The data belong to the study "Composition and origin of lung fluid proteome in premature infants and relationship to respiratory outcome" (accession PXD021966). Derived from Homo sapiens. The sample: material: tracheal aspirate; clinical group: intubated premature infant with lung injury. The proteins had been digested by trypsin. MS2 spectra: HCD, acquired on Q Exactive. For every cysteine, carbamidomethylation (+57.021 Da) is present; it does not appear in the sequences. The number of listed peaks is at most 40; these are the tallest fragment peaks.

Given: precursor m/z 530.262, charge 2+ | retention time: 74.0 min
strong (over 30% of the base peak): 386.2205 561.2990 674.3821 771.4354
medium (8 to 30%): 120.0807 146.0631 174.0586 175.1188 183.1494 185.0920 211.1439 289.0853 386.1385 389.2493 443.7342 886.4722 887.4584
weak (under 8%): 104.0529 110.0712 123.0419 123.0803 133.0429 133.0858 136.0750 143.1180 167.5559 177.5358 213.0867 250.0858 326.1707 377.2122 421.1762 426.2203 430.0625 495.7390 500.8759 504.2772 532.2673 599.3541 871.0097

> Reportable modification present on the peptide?
Yes; acetylation on the N-terminus.

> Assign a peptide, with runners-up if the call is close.
[+42.0106]-MDPLGDTLR - 0.99

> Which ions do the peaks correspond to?
Imm-M 104.0529 | a1 146.0631 | b1 174.0586 | y1 175.1188 | internal PL-CO 183.1494 | internal DP-CO 185.0920 | internal PL 211.1439 | internal DP 213.0867 | b2 289.0853 | internal DPL 326.1707 | y7-H2O++ 377.2122 | b3 386.1385 | y7++ 386.2205 | y3 389.2493 | y8++ 443.7342 | y4 504.2772 | y5 561.2990 | y6 674.3821 | y7 771.4354

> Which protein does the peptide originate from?
Aldehyde dehydrogenase family 3 member B1 (ALDH3B1, P43353), residues 1 to 9.